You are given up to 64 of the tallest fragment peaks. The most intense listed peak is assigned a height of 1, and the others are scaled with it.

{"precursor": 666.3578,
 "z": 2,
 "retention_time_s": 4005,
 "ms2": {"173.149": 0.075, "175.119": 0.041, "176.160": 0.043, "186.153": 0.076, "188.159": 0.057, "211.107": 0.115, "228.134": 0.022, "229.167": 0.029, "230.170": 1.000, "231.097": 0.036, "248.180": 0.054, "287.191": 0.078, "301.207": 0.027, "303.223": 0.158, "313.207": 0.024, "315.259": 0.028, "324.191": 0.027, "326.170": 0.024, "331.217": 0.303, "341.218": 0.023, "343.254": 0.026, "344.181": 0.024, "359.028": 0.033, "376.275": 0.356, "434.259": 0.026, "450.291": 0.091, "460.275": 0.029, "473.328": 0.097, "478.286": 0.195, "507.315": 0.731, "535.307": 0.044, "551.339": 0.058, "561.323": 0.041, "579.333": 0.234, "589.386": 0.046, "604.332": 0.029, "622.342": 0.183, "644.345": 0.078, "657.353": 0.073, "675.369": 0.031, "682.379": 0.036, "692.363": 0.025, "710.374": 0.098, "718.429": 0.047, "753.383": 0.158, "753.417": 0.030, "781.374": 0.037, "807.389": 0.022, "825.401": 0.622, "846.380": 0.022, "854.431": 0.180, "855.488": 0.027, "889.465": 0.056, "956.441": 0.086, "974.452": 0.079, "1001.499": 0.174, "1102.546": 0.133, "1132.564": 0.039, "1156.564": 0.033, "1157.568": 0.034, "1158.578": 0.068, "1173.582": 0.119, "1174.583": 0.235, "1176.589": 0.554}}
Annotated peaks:
ion	m/z
y(1)+	376.275
y(2)+	507.315
y(3)+	622.342
y(4)+	753.383
y(5)+	854.431
y(6)+	1001.499
b(1)+	331.217
b(2)+	478.286
b(3)+	579.333
b(4)+	710.374
b(5)+	825.401
b(6)+	956.441
y(3)-H2O+	604.332
b(2)-H2O+	460.275
b(3)-H2O+	561.323
b(4)-H2O+	692.363
b(5)-H2O+	807.389
a(1)+	303.223
a(2)+	450.291
a(3)+	551.339
a(4)+	682.379
parent-H2O++	657.353
intact tag	230.170
Sequence: [TMT6plex]-TFTMDMK[TMT6plex] [99%]
Molecular formula: C53[13C]8H100N10[15N]2O16S2 | Calculated monoisotopic mass: 1330.7031 Da | Error: -1.5 ppm | Intensity explained: 64% | Backbone bonds with an ion: 6 of 6 | Organism: Drosophila melanogaster | Residues the ladder does not order: none

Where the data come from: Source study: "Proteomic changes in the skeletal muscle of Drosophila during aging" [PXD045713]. Species of origin: Drosophila melanogaster. Conditions of this sample: run type: fraction series; strain: w1118; material: thorax (skeletal muscle), male; mixed conditions: age 1 week and 8 weeks; fraction: 1. Peptides were generated by digestion with trypsin. The mass spectrometer used was Orbitrap Fusion, with HCD as the fragmentation method.